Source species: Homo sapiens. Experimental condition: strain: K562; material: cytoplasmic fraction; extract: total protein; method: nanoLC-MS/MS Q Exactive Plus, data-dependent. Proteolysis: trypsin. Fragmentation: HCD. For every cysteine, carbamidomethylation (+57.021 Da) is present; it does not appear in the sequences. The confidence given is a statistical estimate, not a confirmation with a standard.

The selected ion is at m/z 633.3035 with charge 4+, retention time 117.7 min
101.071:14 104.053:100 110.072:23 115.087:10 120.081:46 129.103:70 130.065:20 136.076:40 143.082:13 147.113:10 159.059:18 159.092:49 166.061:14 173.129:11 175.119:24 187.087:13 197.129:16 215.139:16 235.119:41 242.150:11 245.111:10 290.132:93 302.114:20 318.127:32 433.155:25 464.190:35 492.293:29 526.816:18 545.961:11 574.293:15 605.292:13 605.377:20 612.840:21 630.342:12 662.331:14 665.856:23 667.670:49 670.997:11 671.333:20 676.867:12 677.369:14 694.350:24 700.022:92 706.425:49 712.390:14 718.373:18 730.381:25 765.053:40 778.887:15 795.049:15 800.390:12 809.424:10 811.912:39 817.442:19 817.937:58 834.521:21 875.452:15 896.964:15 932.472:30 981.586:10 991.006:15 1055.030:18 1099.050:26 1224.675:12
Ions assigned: 175.119: y1 +R; 492.293: y4 +FVA; 605.377: y5 +L; 706.425: y6 +T; 834.521: y7 +K; 981.586: y8 +F; 526.816: y9++ +A; 1224.675: y11 +GD; 612.840: y11++; 676.867: y12++ +Q; 712.390: y13++ +A; 817.937: y15++ +PN; 875.452: y16++ +D; 932.472: y17++ +N; 667.670: y18+++ +H; 700.022: y19+++ +P; 800.390: y21+++ +WD; 318.127: b2 +MW; 433.155: b3 +D; 809.424: y15-NH3++; 290.132: a2; 197.129: internal-TL-H2O; 215.139: internal-TL; 235.119: internal-PH; 302.114: internal-WD; 464.190: internal-DPHN; 101.071: immonium Q; 104.053: immonium M; 110.072: immonium H; 120.081: immonium F; 159.092: immonium W; 677.369: y12++ isotope
First choice: MWDPHNDPNAQGDAFKTLFVAR [0.99]
Mods: none; Calculated monoisotopic mass: 2529.1859 Da; Intensity explained: 62%; Bonds covered: 17 of 21; From protein: U1 small nuclear ribonucleoprotein 70 kDa (SNRNP70, P08621); Protein's organism: Homo sapiens; Residues whose order the peaks leave open: P8-N9, G12-D13, F19-A21